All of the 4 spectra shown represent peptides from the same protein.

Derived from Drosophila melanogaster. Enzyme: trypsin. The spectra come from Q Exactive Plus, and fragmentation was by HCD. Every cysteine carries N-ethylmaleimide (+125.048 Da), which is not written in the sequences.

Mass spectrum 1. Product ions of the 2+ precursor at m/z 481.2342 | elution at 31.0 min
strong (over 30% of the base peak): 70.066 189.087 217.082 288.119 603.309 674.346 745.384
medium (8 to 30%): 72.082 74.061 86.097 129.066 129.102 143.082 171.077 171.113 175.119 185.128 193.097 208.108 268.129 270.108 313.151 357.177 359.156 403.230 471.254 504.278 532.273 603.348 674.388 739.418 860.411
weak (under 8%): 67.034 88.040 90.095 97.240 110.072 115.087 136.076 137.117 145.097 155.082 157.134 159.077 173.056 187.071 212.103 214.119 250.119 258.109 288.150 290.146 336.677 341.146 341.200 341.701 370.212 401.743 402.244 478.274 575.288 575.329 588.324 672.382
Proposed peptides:
  TDAAAELDR [firm]
Annotation:
mz,ion
74.061,a1
86.097,imm(L/I)
88.040,imm(D)
115.087,int. AA-CO
143.082,int. AA
159.077,int. DA-CO
175.119,y1
187.071,int. DA
189.087,a2
214.119,int. AAA
217.082,b2
258.109,int. DAA
270.108,b3-H2O
288.119,b3
290.146,y2
341.146,b4-H2O
359.156,b4
403.230,y3
532.273,y4
603.309,y5
674.346,y6
745.384,y7
860.411,y8

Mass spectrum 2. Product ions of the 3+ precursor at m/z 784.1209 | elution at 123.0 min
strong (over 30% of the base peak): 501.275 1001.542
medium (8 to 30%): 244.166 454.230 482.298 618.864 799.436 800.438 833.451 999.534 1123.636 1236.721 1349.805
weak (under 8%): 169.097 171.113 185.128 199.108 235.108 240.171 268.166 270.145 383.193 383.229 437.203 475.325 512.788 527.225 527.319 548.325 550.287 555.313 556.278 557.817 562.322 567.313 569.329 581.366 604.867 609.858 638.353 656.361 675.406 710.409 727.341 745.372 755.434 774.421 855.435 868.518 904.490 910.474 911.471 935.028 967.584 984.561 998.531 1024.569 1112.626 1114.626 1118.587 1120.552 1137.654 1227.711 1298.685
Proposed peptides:
  TPALVVEKDAVLIPAGWDSLKK [firm]
Annotation:
mz,ion
169.097,int. PA
171.113,a2
185.128,int. AL
199.108,b2
270.145,b3
383.229,b4
475.325,y4
482.298,b5
501.275,y9^2+
512.788,b10^2+
527.225,int. PAGWD
557.817,y10^2+
562.322,b11^2+
581.366,b6
609.858,b12-H2O^2+
618.864,b12^2+
675.406,b13^2+
710.409,b7
833.451,y7
904.490,y8
935.028,y17^2+
984.561,y18^2+
1001.542,y9
1024.569,b10
1114.626,y10
1123.636,b11
1227.711,y11
1236.721,b12
1349.805,b13

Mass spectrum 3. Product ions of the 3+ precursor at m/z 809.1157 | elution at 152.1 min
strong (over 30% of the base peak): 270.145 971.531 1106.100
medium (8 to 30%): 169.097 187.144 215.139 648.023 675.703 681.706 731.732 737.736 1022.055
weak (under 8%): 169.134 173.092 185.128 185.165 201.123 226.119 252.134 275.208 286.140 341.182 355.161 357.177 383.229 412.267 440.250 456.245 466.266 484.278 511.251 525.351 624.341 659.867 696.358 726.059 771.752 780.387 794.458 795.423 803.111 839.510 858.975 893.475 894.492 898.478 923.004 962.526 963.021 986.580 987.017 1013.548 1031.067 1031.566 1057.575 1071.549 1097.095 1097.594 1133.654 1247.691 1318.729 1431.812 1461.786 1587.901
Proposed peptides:
  LTPATPGAEGVLANFFNSLLHKK [firm]
Annotation:
mz,ion
169.097,int. PA
173.092,int. AT
185.128,int. LA
187.144,a2
201.123,int. SL
215.139,b2
226.119,int. PGA
252.134,int. TPA-H2O
270.145,int. TPA
275.208,y2
286.140,int. EGV
355.161,int. PGAE
357.177,int. AEGV
383.229,b4
412.267,y3
466.266,b5-H2O
484.278,b5
511.251,int. PGAEGV
525.351,y4
659.867,y11^2+
737.736,y21^3+
794.458,y14^2+
803.111,prec-H2O^3+
839.510,y7
858.975,y15^2+
894.492,y16^2+
923.004,y17^2+
962.526,y18-H2O^2+
963.021,y18-NH3^2+
971.531,y18^2+
986.580,y8
1013.548,y19-NH3^2+
1022.055,y19^2+
1057.575,y20^2+
1097.095,y21-H2O^2+
1097.594,y21-NH3^2+
1106.100,y21^2+
1133.654,y9
1247.691,y10
1318.729,y11
1431.812,y12
1587.901,y14

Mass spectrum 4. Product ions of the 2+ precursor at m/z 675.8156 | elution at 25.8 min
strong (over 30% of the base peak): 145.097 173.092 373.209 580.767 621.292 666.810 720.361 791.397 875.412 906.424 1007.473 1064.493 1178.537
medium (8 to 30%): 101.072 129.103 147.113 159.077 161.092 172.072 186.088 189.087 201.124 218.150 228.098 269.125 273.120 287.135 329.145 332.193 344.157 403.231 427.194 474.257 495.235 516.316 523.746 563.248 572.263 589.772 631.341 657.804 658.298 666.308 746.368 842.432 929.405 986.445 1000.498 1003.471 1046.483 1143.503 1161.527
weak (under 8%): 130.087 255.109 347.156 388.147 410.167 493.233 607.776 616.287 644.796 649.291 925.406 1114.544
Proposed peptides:
  TANGTDAVM(+15.99)TPEK [firm]
Annotation:
mz,ion
129.103,y1-H2O
130.087,y1-NH3
145.097,a2
147.113,y1
159.077,int. GT
172.072,int. NG
173.092,b2
186.088,int. AN
255.109,int. NGT-H2O
269.125,b3-H2O
273.120,int. NGT
287.135,b3
344.157,b4
373.209,y3
388.147,int. NGTD
427.194,b5-H2O
474.257,y4
495.235,y9-H2O^2+
523.746,y10-H2O^2+
580.767,y11-H2O^2+
589.772,y11^2+
616.287,y12-H2O^2+
621.292,y5
666.810,prec-H2O^2+
720.361,y6
791.397,y7
842.432,y8-CH4SO
906.424,y8
1000.498,y10-CH4SO
1007.473,y9
1046.483,y10-H2O
1064.493,y10
1114.544,y11-CH4SO
1178.537,y11

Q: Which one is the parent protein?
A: Dynein light intermediate chain (Dlic, Q9VZ20).

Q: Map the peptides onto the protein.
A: TPALVVEKDAVLIPAGWDSLKK (293-314), LTPATPGAEGVLANFFNSLLHKK (409-431), TANGTDAVMTPEK (452-464), TDAAAELDR (469-477).

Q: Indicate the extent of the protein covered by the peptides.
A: A total of 67 of 493 residues (14%).